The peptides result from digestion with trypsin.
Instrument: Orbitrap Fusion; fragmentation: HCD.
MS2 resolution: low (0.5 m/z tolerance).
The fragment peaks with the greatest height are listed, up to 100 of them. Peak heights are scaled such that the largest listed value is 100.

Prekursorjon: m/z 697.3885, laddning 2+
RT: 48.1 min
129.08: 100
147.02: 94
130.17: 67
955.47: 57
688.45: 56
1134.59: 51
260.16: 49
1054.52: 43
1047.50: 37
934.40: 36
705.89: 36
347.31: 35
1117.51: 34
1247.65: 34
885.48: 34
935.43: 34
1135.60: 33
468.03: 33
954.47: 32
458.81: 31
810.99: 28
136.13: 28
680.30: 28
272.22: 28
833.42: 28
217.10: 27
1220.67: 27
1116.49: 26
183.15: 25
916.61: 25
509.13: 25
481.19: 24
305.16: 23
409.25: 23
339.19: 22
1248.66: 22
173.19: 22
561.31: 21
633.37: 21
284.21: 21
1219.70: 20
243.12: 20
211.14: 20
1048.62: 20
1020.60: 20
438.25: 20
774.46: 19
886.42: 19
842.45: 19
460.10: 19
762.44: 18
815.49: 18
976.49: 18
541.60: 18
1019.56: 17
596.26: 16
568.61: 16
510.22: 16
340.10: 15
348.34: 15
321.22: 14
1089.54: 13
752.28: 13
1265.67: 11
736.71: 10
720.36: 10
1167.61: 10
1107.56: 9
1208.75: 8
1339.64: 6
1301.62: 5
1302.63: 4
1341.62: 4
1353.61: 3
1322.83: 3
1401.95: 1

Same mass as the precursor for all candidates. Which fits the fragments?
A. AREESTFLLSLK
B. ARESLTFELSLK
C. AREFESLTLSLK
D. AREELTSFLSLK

C.

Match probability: 99%
Peak labels: 129.08 is y1-18, 147.02 is y1, 211.14 is b2-17, 243.12 is y2-17, 260.16 is y2, 339.19 is b3-18, 347.31 is y3, 561.31 is y5, 633.37 is b5, 688.45 is p-18(2+), 720.36 is b6, 833.42 is b7, 934.40 is b8, 1019.56 is y9-18 or a9, 1047.50 is b9, 1048.62 is b9 13C, 1116.49 is b10-18, 1117.51 is b10-17, 1134.59 is b10, 1135.60 is b10 13C, 1247.65 is b11, 1248.66 is b11 13C, 1322.83 is y11